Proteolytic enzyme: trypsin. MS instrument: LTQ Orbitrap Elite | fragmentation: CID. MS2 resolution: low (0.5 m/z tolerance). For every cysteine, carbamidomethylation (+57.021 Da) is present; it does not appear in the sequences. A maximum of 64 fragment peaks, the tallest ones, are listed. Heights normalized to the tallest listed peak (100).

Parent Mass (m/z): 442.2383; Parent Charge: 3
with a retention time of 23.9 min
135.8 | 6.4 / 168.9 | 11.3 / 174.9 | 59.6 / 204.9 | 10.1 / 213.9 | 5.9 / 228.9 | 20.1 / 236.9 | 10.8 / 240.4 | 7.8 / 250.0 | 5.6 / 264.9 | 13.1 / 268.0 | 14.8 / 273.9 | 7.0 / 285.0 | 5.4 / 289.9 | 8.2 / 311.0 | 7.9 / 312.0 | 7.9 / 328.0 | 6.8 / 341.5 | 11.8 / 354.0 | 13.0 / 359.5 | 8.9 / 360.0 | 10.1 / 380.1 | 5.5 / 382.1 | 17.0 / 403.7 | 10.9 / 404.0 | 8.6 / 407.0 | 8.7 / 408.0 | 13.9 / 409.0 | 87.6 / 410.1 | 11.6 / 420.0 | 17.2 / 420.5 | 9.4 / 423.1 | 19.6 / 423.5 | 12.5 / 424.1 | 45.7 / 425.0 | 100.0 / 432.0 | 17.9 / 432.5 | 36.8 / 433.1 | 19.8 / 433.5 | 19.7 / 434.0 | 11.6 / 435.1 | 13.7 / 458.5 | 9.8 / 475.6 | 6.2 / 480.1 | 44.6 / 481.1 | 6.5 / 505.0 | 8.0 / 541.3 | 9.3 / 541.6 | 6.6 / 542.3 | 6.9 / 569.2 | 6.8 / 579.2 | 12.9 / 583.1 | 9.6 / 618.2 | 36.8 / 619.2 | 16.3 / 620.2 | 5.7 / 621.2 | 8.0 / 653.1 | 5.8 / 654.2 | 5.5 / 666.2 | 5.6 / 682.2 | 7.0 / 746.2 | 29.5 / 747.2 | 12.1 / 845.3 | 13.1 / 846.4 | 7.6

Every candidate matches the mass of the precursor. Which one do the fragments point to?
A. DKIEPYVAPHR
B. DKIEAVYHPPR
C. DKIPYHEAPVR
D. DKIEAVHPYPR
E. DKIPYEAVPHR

A, which is DKIEPYVAPHR. The b and y ion matches total 15 for A, 4 for B, 3 for C, 4 for D and 9 for E.

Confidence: near certain, 99%
Peak labels: 174.9 y1+, 312.0 y2+, 409.0 y3+, 480.1 y4+, 240.4 y4++, 579.2 y5+, 289.9 y5++, 420.0 y7++, 541.3 y9++, 404.0 y10+++, 583.1 b5+, 746.2 b6+, 845.3 b7+, 423.1 b7++, 458.5 b8++, 475.6 y8-H2O++, 135.8 imm Y, 410.1 y3+ iso1, 481.1 y4+ iso1, 747.2 b6+ iso1, 846.4 b7+ iso1